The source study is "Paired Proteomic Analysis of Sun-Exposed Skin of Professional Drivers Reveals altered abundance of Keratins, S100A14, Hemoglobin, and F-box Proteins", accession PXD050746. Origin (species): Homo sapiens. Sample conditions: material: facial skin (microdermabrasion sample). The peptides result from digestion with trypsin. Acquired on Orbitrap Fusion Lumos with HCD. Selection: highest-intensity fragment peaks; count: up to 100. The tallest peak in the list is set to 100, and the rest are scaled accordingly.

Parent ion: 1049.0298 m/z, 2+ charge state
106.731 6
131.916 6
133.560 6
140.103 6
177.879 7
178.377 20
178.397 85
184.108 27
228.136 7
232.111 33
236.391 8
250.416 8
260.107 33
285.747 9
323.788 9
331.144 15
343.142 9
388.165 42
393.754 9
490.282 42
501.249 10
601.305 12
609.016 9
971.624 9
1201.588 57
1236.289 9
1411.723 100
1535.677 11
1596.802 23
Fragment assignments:
y4 490.282
y10 1201.588
y10 2+ 601.305
y12 +PL 1411.723
y14 +GQ 1596.802
b2 +(cam)-AM 260.107
b3 +A 331.144
b4 +G 388.165
b5 +L 501.249
a2 232.111
int. GLG 228.136
Plausible peptides:
1. (cam)-AMAGLGQPLPQEELDAMIR, probability 40%
Measured neutral mass: 2096.045 Da